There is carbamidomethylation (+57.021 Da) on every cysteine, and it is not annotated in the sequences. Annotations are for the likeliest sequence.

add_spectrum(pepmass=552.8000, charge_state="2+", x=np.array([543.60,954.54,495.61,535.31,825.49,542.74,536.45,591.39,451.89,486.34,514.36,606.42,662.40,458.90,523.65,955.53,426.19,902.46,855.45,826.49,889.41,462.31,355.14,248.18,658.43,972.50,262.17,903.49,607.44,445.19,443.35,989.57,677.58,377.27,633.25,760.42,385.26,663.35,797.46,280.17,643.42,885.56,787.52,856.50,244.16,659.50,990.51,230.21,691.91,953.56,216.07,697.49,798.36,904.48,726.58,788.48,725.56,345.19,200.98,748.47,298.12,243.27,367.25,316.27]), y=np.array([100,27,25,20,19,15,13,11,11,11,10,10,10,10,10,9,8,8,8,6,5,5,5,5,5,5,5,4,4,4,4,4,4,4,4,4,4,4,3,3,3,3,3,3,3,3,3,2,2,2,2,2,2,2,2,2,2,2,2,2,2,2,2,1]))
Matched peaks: 280.17: y2 | 443.35: y3 | 514.36: y4 | 643.42: y5 | 885.56: y7 | 462.31: b4 | 591.39: b5 | 662.40: b6 | 825.49: b7 | 954.54: b8 | 262.17: y2-H2O | 426.19: y3-NH3 | 316.27: b3-NH3 | 797.46: a7 | 543.60: parent-H2O++ | 663.35: b6 M+1 | 826.49: b7 M+1 | 955.53: b8 M+1
Putative peptide: GR[Label:13C(6)]LEEAYEK[Label:2H(4)]
ID confidence: firm
Monoisotopic mass: 1103.5856 Da
Share of listed intensity explained: 49%
Cleavages seen: 6 of 8
Source protein: Exocyst complex component 4 (EXOC4, Q96A65)
Protein's organism: Homo sapiens
Observed mass: 1103.585 Da
Order not fixed by the main ion series: G1-R2, L3-E4

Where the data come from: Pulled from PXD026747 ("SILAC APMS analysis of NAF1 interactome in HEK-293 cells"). In terms of species, the sample is from Homo sapiens. Recorded for this sample: strain: Flp-In T-REx 293; material: cells; time: 3 h induction. Enzyme used for proteolysis: trypsin. The spectra were recorded on LTQ Orbitrap Elite. Expect fragment mass errors of up to 0.5 m/z.